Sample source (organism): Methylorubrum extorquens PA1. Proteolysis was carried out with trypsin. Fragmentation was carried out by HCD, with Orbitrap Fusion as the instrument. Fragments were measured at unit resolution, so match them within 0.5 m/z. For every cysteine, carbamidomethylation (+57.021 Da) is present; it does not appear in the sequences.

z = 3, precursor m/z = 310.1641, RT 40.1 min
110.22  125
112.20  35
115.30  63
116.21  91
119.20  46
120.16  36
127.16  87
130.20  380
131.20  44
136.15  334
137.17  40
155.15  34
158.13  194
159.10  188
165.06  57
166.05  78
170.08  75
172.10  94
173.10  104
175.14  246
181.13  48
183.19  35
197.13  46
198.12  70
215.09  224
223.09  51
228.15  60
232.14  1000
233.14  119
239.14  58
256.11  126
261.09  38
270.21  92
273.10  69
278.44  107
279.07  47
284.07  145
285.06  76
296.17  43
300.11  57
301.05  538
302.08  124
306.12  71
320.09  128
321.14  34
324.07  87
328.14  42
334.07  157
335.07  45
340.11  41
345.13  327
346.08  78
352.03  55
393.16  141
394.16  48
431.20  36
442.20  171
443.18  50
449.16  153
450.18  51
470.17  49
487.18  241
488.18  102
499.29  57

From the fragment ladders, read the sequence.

A neutral mass of 927.470 Da follows from the precursor at m/z 310.1641 with charge 3+.

For the y series, read from the C-terminus and start from water plus a proton (19.018):
y1 175.14: +156.12 = R
y2 232.14: +57.00 = G
y3 345.13: +112.99 = L/I
y4 442.20: +97.07 = P
Spacing between the final y ion and MH+: 486.28 = a gap, left open

b series | from N-terminus | start H+ (1.007):
b2 301.05: +300.04 = a gap that could be H + Y, or N + W
b3 487.18: +186.13 = W

What the steps support is (300.04 Da)WPLGR; they leave the rest open. L = Leu or Ile.

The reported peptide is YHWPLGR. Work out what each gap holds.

Gap 300.04 -> YH (300.122)
Peptide mass: 927.472 Da (calculated).

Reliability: 98%
Fragment matches: 136.15 imm(Y) | 173.10 y3++ | 175.14 y1 | 215.09 y2-NH3 | 232.14 y2 | 273.10 a2 | 301.05 b2 | 345.13 y3 | 442.20 y4 | 443.18 y4 isotope | 487.18 b3 | 488.18 b3 isotope